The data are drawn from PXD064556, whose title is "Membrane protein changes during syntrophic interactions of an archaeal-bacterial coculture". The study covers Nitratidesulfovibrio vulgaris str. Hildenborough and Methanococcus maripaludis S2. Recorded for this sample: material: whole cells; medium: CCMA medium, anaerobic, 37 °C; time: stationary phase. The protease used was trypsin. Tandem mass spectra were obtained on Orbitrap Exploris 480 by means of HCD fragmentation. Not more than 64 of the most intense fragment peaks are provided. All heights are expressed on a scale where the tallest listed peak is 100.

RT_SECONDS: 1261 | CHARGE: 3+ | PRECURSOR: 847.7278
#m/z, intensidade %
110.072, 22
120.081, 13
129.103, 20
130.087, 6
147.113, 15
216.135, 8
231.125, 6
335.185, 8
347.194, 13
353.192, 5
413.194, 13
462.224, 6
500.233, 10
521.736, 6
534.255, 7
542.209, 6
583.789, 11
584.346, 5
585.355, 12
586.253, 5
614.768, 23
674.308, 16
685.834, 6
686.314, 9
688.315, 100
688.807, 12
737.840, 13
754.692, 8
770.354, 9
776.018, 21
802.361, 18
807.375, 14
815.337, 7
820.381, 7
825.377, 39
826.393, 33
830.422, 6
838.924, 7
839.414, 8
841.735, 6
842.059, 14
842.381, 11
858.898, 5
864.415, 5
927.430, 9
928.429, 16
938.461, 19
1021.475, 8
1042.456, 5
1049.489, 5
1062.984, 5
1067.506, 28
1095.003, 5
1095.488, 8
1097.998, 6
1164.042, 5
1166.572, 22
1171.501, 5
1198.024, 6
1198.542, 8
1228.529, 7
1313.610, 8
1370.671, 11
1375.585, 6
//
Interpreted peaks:
| m/z | ion |
|---|---|
| 110.072 | imm H |
| 120.081 | imm F |
| 129.103 | y1-H2O |
| 130.087 | y1-NH3 |
| 147.113 | y1 |
| 216.135 | b2 |
| 335.185 | b3-H2O |
| 347.194 | y3 |
| 353.192 | b3 |
| 413.194 | y7++ |
| 462.224 | y4 |
| 500.233 | b4 |
| 521.736 | b9++ |
| 534.255 | y9++ |
| 542.209 | PEDAE internal |
| 583.789 | y10++ |
| 586.253 | b10++ |
| 614.768 | b11++ |
| 685.834 | y12++ |
| 688.315 | y6 |
| 737.840 | b13++ |
| 776.018 | y20+++ |
| 802.361 | b14++ |
| 807.375 | y14++ |
| 815.337 | b7 |
| 825.377 | y7 |
| 826.393 | p-CH4SO+++ |
| 841.735 | p-H2O+++ |
| 842.059 | p-NH3+++ |
| 858.898 | b15++ |
| 927.430 | b16++ |
| 928.429 | b8 |
| 938.461 | y8 |
| 1021.475 | y18++ |
| 1042.456 | b9 |
| 1049.489 | y9-H2O |
| 1067.506 | y9 |
| 1095.003 | y19++ |
| 1097.998 | b19++ |
| 1166.572 | y10 |
| 1171.501 | b10 |
| 1198.024 | b21++ |
| 1228.529 | b11 |
| 1370.671 | y12 |
| 1375.585 | b12 |
Best match: SKHM(ox)ADEINEGFVEIHPEDAEK
Certainty: 0.99
Precursor mass error: +5.0 ppm
Backbone bonds with an ion: 16 of 21
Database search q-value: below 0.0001
Protein: F420-dependent formate dehydrogenase 1 subunit alpha (fdhA1, Q6LXQ1)
Position in protein: 582-603
Organism: Methanococcus maripaludis
Neutral mass: 2540.162 Da
Residues whose order the peaks leave open: S1-K2, A5-E7, P17-E18, A20-E21